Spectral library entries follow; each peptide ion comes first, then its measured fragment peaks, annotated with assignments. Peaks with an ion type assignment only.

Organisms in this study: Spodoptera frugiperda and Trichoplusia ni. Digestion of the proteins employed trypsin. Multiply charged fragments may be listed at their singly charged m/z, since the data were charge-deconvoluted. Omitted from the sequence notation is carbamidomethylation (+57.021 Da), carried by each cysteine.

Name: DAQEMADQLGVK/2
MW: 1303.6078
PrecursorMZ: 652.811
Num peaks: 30
129.102 4 y1-H2O
130.087 5 y1-NH3
147.113 14 y1
159.077 39 a2
187.072 34 b2
200.103 5 int(AQ)
230.114 5 int(QE-CO)
240.098 5 int(QE-H2O)
246.182 5 y2
258.109 21 int(QE)
297.121 6 b3-H2O
303.203 29 y3
315.130 31 b3
416.287 20 y4
427.147 4 b4-NH3
444.173 23 b4
446.170 5 int(MADQ)
527.321 11 y5-NH3
544.346 21 y5
557.202 5 b5-H2O
558.190 5 b5-NH3
575.211 7 b5
659.375 40 y6
730.411 86 y7
861.451 100 y8
972.484 18 y9-H2O
990.495 95 y9
1100.541 39 y10-H2O
1101.526 24 y10-NH3
1118.557 9 y10
How sure: 99%

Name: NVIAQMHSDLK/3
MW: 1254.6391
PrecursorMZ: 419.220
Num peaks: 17
129.103 43 y1-H2O
130.086 24 y1-NH3
147.113 36 y1
157.133 18 int(IA-CO)
185.128 7 int(IA)
186.124 100 a2
200.103 19 int(AQ)
214.118 20 b2
260.197 79 y2
340.128 11 int(HSD)
421.201 24 y7-NH3 2+
462.258 32 y4
471.167 13 int(MHSD)
599.314 31 y5
730.357 53 y6
858.414 16 y7
929.451 49 y8
How sure: 99%

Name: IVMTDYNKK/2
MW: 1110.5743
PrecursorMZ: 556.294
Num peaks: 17
129.102 1 y1-H2O
147.113 1 y1
185.165 45 a2
213.160 27 b2
243.145 1 int(NK)
275.210 1 y2
389.250 3 y3
441.211 1 y7-H2O 2+
490.744 2 y8-H2O 2+
494.191 1 int(TDYN)
552.312 7 y4
667.342 9 y5
768.387 26 y6
881.417 5 y7-H2O
882.408 4 y7-NH3
899.430 100 y7
998.502 24 y8
How sure: 99%

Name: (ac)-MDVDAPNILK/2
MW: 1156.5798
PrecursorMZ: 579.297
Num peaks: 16
129.103 5 y1-H2O
146.064 20 a1
147.113 12 y1
174.059 33 b1
260.198 17 y2
289.085 38 b2
325.190 20 int(PNI)
330.130 16 int(DVD)
388.150 10 b3
398.166 5 int(DAPN)
584.378 52 y5
655.415 35 y6
770.443 100 y7
869.517 13 y8
984.540 22 y9
1157.593 37 p
How sure: 99%